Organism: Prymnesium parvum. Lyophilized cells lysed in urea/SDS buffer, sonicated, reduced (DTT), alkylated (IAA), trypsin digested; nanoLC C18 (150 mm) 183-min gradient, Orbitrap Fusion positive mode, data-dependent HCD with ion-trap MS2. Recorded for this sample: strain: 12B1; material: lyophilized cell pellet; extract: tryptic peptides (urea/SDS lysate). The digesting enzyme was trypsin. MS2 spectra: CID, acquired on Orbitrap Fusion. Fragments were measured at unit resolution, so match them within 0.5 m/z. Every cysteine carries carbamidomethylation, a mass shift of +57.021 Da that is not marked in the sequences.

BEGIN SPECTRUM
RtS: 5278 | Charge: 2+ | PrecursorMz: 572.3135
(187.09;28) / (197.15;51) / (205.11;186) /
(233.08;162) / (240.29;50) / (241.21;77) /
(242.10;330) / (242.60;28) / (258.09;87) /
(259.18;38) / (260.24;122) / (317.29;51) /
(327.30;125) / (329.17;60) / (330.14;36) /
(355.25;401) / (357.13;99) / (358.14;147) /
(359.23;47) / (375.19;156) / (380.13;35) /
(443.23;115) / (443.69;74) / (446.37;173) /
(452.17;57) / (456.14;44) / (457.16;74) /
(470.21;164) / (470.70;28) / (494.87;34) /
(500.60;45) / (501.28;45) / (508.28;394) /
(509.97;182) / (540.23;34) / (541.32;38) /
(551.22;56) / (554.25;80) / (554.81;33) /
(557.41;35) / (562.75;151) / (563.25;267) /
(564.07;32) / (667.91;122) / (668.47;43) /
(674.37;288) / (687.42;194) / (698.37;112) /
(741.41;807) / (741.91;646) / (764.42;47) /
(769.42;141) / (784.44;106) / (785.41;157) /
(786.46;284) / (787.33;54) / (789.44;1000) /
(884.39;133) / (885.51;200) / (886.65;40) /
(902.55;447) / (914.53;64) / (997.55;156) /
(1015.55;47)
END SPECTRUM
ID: GALLDVEADLK
Chance of being right: 99%
Other possibilities: -
Theoretical neutral mass: 1142.6183 Da
Precursor error: -5.1 ppm
Intensity explained: 62%
From protein: ATP synthase subunit 5, mitochondrial (AB1Y20_004323, A0AB34IYH1)
Neutral mass: 1142.612 Da
Peaks accounted for: 242.10 -> b3 | 260.24 -> y2 | 327.30 -> a4 | 355.25 -> b4 | 357.13 -> y3-H2O | 358.14 -> y3-NH3 | 359.23 -> y3-NH3 isotope | 375.19 -> y3 | 446.37 -> y4 | 452.17 -> b5-H2O | 470.21 -> b5 | 508.28 -> y9²⁺ | 541.32 -> a6 | 563.25 -> precursor-H2O²⁺ | 674.37 -> y6 | 698.37 -> b7 | 741.41 -> a8 | 769.42 -> b8 | 789.44 -> y7 | 884.39 -> b9 | 885.51 -> y8-NH3 | 886.65 -> y8-NH3 isotope | 902.55 -> y8 | 997.55 -> b10 | 1015.55 -> y9